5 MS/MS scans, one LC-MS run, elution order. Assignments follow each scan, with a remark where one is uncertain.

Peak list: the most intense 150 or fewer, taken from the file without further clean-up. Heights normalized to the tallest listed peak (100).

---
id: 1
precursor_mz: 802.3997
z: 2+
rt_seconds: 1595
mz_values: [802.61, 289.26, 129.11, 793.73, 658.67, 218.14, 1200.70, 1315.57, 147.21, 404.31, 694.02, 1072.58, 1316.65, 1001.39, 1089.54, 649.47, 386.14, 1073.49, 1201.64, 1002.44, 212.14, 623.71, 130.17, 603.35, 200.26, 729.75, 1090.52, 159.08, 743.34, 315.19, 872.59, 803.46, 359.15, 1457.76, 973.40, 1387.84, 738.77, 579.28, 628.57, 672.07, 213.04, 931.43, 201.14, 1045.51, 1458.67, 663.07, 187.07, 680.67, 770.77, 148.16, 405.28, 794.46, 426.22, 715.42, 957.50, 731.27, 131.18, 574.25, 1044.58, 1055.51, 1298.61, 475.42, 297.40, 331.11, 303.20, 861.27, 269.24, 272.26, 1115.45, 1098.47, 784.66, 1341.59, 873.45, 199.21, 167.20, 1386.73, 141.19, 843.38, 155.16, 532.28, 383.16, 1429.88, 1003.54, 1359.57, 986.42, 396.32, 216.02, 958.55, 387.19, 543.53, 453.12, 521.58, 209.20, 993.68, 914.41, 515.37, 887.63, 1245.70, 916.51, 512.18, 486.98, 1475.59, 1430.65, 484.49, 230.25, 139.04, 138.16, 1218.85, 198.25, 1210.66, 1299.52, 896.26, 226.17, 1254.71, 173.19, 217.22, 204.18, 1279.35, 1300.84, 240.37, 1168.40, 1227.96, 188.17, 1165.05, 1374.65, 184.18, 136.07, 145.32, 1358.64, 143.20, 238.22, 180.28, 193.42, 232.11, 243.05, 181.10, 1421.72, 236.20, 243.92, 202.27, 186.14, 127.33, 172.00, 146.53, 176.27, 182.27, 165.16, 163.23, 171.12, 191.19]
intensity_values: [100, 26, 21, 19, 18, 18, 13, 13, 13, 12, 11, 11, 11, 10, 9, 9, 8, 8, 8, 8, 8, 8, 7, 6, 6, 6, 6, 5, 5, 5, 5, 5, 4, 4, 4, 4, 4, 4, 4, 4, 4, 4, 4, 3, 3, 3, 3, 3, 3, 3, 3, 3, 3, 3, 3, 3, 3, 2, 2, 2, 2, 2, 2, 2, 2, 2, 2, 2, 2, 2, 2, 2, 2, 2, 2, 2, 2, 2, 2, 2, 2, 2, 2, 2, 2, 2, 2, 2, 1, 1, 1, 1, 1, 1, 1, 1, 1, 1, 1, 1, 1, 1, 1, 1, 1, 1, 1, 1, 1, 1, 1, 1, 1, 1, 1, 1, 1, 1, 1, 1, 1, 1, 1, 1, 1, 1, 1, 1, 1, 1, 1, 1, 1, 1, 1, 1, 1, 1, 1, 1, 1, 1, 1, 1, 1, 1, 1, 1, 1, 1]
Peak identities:
y1	147.21
y2	218.14
y3	289.26
y4	404.31
y5	532.28
y6	603.35
y8	861.27
y11	1245.70
y11^2	623.71
y12	1374.65
b2	159.08
b3	230.25
b4	359.15
b6	628.57
b7	743.34
b8	872.59
b9	1001.39
b10	1072.58
b11	1200.70
b12	1315.57
b12^2	658.67
b13	1386.73
b13^2	694.02
b14	1457.76
y1-18	129.11
y2-18	200.26
y3-17	272.26
y5-17	515.37
b2-18	141.19
b3-18	212.14
b10-17	1055.51
b12-17	1298.61
a4	331.11
a10	1044.58
prec-18^2	793.73
y4 M+1	405.28
b8 M+1	873.45
b9 M+1	1002.44
b10 M+1	1073.49
b11 M+1	1201.64
b12-17 M+1	1299.52
b12 M+1	1316.65
b14 M+1	1458.67
Ranked matches:
1. GTAEIRDQ(deam)EAKDAAK (0.98)
Modified residues: deamidation on Q8 | Bonds covered: 12 of 14

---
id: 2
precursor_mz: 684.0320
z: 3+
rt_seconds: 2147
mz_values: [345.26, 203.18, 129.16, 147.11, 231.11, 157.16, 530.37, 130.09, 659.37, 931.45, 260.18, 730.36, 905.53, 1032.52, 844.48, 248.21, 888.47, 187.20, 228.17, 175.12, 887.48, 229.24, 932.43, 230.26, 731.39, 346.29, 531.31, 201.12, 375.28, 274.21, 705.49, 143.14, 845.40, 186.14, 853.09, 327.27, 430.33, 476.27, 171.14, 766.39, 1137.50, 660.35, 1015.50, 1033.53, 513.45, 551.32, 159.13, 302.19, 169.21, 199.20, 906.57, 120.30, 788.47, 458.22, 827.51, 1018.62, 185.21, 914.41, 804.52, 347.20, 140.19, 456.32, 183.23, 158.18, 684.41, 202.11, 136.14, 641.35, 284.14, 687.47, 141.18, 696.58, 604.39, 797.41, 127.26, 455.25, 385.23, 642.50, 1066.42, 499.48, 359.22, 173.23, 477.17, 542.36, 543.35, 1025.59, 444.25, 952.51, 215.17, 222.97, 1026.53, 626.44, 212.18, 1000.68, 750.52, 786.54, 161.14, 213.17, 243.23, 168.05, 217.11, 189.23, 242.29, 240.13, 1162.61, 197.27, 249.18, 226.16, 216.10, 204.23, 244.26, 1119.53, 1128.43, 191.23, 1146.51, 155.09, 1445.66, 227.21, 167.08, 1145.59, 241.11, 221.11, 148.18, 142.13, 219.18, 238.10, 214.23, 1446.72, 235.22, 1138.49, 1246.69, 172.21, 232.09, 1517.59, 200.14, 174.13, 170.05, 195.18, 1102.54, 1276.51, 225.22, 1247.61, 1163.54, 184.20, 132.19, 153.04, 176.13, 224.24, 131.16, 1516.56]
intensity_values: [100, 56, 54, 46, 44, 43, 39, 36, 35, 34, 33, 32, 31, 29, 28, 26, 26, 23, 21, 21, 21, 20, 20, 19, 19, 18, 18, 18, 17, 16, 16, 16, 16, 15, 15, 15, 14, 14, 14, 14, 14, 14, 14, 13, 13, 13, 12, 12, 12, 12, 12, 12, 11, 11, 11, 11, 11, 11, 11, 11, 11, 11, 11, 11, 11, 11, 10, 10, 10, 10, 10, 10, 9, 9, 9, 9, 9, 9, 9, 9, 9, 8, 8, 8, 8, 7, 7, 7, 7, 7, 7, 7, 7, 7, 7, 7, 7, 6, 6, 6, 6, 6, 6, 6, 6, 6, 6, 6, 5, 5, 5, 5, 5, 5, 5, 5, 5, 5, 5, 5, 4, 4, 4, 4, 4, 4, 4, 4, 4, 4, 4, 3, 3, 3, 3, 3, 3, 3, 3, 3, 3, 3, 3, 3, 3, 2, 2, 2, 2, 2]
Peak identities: nothing assigned
Ranked matches: none found

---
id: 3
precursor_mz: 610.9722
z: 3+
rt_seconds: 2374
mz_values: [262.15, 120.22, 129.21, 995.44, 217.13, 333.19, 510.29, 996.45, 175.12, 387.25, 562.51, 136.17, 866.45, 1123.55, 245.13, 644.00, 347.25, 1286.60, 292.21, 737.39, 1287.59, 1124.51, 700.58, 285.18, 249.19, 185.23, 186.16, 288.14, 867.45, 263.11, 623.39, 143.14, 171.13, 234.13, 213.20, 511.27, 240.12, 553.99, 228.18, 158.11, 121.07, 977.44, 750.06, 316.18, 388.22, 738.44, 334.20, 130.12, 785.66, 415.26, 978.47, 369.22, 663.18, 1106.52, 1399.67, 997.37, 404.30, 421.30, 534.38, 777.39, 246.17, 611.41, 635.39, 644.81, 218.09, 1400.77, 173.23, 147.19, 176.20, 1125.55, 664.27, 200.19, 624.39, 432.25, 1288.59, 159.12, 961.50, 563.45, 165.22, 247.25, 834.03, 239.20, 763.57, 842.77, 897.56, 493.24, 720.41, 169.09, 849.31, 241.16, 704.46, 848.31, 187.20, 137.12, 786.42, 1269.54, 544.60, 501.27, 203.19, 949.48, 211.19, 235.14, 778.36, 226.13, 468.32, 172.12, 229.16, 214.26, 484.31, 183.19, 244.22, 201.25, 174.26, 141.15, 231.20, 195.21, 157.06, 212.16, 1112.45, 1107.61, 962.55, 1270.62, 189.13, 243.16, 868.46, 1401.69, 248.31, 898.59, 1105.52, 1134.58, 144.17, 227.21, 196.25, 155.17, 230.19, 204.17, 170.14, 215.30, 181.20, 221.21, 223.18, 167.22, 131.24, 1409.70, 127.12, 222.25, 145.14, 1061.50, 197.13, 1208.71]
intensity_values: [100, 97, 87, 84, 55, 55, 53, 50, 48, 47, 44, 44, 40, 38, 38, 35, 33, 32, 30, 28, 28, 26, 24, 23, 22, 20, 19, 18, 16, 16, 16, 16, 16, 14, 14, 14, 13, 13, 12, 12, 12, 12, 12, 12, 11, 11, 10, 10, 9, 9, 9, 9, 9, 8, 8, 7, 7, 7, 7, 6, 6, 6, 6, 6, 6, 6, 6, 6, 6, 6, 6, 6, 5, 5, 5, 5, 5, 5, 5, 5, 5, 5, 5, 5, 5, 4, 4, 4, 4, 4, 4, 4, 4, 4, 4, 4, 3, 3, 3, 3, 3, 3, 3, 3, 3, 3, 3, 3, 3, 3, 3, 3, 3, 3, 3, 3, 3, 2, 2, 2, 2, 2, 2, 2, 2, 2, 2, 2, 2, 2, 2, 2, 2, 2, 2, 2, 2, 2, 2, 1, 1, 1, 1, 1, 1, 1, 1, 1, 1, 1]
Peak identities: nothing assigned
Ranked matches: not identified

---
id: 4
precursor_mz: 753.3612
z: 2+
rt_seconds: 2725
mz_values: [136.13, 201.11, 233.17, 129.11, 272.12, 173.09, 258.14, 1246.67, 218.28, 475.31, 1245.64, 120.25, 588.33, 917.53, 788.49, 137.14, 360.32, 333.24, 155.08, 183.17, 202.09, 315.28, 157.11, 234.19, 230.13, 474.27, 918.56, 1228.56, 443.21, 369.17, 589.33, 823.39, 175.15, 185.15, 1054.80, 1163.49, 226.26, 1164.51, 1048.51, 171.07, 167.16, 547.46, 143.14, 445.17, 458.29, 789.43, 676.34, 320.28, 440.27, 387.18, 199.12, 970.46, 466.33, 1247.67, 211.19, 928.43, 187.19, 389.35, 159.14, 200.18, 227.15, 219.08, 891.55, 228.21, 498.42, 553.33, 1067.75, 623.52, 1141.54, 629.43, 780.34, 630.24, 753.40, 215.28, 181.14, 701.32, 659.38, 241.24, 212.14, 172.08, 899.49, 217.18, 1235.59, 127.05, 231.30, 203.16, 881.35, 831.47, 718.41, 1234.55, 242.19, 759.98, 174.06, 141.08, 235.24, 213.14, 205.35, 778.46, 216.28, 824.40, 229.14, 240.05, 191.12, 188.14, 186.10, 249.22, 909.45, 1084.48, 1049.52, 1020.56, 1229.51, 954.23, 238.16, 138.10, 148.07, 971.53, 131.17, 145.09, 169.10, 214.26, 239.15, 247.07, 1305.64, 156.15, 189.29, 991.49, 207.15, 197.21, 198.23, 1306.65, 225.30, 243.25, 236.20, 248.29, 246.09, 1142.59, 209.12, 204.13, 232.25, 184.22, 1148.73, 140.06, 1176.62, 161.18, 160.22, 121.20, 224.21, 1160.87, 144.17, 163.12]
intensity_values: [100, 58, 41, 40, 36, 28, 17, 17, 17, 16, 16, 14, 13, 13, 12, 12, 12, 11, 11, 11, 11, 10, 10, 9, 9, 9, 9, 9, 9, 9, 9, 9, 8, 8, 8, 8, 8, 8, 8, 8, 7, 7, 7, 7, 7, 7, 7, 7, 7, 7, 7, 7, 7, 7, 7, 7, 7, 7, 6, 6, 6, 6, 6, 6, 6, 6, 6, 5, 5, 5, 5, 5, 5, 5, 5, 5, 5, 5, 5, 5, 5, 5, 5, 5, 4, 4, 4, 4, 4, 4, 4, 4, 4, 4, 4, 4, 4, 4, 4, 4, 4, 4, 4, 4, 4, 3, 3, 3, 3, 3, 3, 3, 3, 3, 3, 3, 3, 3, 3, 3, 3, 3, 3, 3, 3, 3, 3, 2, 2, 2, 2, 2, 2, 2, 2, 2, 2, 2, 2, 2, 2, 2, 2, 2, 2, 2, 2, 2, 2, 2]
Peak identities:
y2	218.28
y3	333.24
y5	475.31
y6	588.33
y8	788.49
y9	917.53
y10	1048.51
y11	1163.49
y12	1234.55
y13	1305.64
b2	201.11
b3	272.12
y1-18	129.11
y4-17	387.18
y9-18	899.49
b2-18	183.17
b5-18	440.27
a2	173.09
a4 or y3-18	315.28
y8 M+1	789.43
y9 M+1	918.56
y10 M+1	1049.52
y13 M+1	1306.65
Ranked matches:
1. AEAADMQ(deam)SILAADAK (0.99)
Modified residues: deamidation on Q7 | Bonds covered: 10 of 14

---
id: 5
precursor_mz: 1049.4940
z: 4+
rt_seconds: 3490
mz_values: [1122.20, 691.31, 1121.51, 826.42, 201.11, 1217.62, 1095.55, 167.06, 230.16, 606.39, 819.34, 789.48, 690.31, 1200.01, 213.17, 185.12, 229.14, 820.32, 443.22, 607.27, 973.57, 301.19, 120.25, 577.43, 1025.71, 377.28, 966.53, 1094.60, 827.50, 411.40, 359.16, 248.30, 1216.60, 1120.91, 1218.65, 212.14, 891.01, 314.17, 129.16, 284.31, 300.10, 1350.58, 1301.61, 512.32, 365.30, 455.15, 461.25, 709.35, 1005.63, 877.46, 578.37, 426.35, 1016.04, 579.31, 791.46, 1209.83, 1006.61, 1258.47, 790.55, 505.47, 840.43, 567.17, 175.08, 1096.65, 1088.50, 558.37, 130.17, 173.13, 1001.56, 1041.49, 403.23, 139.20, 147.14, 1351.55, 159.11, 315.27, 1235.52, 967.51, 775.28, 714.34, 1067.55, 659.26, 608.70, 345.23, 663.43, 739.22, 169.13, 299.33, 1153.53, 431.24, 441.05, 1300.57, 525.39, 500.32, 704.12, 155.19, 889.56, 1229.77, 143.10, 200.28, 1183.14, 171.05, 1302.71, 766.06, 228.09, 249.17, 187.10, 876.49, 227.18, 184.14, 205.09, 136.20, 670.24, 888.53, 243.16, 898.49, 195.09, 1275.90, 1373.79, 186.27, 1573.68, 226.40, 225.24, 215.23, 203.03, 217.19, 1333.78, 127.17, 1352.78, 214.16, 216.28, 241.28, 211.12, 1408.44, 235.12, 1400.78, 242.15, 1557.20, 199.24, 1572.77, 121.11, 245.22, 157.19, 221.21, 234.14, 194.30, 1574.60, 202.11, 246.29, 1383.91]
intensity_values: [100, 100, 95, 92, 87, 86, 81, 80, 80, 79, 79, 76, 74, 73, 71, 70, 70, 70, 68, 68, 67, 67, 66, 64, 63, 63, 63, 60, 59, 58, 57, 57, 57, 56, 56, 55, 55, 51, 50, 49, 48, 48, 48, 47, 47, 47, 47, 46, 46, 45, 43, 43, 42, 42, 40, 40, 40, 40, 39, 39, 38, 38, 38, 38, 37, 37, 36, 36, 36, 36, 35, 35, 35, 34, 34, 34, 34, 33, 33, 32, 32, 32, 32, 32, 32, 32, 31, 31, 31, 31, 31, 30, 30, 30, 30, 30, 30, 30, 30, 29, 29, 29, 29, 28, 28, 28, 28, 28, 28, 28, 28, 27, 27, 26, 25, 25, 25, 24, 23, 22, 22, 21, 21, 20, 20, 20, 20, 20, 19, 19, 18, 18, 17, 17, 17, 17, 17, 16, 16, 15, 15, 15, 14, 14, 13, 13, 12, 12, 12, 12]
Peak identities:
y1	147.14
y3	365.30
y5	567.17
y10	1216.60
y19^2	1121.51
b2	205.09
b14	1572.77
b23^2	1258.47
b2-18	187.10
imm F	120.25
imm W	159.11
Ranked matches:
1. FGSWEFGAMQ(deam)DISDIIGVPDTFTVNIHPHTWQSDAFK (0.35)
2. FGSWEFGAMQDISDIIGVPDTFTVN(deam)IHPHTWQSDAFK (0.25)
3. FGSWEFGAMQDISDIIGVPDTFTVNIHPHTWQSDAFK isolated at M+1 (0.05)

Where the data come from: organism=Flavobacterium sp. 316. Experimental condition: strain: DSM2064 (UW101); treatment: phosphate deplete; dose: 50 µM KH2PO4; medium: Minimal A medium with glucose. The digesting enzyme was trypsin. Which instrument? Orbitrap Fusion ETD. Expect fragment mass errors of up to 0.5 m/z.